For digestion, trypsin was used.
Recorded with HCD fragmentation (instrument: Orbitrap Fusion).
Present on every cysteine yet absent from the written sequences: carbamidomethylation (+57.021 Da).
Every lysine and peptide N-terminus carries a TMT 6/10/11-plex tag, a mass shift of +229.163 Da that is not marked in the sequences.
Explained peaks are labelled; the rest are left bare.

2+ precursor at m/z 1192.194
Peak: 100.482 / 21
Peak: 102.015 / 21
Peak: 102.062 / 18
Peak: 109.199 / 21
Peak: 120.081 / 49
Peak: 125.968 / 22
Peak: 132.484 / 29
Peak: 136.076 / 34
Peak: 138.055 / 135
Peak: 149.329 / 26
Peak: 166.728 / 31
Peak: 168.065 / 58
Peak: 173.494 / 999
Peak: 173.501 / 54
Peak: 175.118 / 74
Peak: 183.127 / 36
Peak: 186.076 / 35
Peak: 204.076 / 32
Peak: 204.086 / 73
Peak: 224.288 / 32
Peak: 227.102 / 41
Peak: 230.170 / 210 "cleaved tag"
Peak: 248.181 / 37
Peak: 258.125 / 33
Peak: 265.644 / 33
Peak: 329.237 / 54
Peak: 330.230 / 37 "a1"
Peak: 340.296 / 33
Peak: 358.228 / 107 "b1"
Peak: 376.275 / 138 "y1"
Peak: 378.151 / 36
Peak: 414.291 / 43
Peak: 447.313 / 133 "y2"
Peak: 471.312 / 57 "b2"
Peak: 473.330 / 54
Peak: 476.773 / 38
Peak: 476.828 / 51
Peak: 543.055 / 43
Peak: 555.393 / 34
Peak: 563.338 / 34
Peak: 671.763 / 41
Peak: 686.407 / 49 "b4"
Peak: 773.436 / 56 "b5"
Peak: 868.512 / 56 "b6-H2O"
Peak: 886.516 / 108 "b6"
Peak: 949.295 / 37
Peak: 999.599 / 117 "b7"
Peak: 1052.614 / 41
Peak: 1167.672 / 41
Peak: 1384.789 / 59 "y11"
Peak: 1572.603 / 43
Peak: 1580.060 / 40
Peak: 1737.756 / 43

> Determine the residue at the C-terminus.
Lysine (K)

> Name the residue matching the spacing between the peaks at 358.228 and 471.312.
Between the peaks lies a gap of 113.084, matching leucine or isoleucine (L/I), for which the residue mass is 113.084.

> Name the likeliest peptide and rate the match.
QLSQSLLPAIVELAEDAK
P(correct): 99%

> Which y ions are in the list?
y1, y2 and y11.